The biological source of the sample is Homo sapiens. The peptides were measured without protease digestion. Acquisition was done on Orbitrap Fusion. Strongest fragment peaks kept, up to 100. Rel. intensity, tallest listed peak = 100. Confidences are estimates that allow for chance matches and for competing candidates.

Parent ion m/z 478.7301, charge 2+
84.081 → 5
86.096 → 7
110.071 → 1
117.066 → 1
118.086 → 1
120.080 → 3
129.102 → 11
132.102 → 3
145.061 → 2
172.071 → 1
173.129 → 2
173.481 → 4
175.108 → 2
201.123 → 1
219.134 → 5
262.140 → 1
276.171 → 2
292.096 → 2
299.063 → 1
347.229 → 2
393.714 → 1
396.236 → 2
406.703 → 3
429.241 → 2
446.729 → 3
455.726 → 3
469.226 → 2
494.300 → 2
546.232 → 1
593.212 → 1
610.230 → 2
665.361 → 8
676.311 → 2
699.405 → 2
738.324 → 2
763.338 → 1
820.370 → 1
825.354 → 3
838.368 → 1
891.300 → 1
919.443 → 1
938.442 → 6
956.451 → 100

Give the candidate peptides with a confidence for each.
1. SGM[Oxidation]GNFKSI	0.99

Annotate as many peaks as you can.
precursor = 956.451; y6 = 665.361; imm. L/I = 86.096; y2 = 219.134; imm. K-NH3 = 84.081; y7++ = 406.703; precursor-CH4SO++ = 446.729; y1 = 132.102; imm. F = 120.080; b8 = 825.354; b7 = 738.324; y3 = 347.229; b6 = 610.230; y4 = 494.300; b2 = 145.061; b3 = 292.096; y2-H2O = 201.123; b6-CH4SO = 546.232; a2 = 117.066